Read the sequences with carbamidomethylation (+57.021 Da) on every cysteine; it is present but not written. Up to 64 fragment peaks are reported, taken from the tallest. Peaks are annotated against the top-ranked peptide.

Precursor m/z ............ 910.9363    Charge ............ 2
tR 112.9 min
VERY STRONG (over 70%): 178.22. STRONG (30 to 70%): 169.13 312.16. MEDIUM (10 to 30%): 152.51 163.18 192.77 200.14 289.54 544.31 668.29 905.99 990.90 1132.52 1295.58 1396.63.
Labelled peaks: 1132.52 (y10); 1295.58 (y11); 1396.63 (y12); 312.16 (b3); 169.13 (a2)
Leading candidate: PVDLTYTYDHLGDSPK (prob. 0.90)
Modified residues: none; Molecular formula: C82H121N19O28; Calculated mass: 1819.8628 Da; Precursor mass error: -2.6 ppm; Explained intensity: 41%; Backbone bonds with an ion: 4 of 15; Source protein: NADH-ubiquinone oxidoreductase 75 kDa subunit, mitochondrial (NDUFS1, P28331); Protein positions: 435-450; Cleavage: one end was not made by the enzyme

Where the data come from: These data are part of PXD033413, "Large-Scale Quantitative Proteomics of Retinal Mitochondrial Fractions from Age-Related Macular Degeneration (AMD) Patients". The sample derives from Homo sapiens. Sample conditions: material: retinal pigment epithelium, organelle-enriched fraction; clinical group: early AMD (Minnesota Grading System stage 2). Proteins were proteolysed with trypsin. Acquisition instrument: Orbitrap Fusion Lumos.